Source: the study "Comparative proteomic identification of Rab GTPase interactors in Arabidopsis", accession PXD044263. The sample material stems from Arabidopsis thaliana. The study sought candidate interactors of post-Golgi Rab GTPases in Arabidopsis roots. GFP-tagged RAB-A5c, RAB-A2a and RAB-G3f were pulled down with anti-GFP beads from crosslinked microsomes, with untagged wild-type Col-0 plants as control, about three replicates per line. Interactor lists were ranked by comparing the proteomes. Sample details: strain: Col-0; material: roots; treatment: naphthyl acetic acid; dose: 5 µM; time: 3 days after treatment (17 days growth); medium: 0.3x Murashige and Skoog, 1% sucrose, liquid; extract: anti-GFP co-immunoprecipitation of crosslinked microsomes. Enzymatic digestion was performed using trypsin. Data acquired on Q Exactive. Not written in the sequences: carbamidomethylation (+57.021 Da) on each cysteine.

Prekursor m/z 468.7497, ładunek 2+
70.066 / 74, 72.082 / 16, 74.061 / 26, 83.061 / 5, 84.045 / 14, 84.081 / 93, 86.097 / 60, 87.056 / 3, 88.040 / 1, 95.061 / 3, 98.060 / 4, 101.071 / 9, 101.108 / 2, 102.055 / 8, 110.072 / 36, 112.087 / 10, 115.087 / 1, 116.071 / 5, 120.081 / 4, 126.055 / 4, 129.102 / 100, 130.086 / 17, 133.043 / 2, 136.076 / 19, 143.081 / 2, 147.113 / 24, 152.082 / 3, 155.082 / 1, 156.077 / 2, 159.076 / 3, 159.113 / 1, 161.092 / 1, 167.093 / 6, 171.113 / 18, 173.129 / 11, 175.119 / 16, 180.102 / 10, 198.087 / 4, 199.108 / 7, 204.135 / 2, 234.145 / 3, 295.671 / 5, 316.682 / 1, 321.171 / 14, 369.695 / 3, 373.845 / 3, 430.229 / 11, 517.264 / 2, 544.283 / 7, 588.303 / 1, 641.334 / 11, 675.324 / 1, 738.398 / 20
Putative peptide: TPPPPGQSR
Reliability: 95%
Lower-ranked matches: none
Elemental formula: C40H65N13O13
Theoretical neutral mass: 935.4825 Da
Error: +2.5 ppm
Assignments: 70.066 Imm-P; 74.061 a1; 84.045 Imm-Q-NH3; 101.071 Imm-Q; 112.087 Imm-R-NH3; 171.113 a2; 175.119 y1; 199.108 b2; 321.171 y6^2; 369.695 y7^2; 544.283 y5; 641.334 y6; 738.398 y7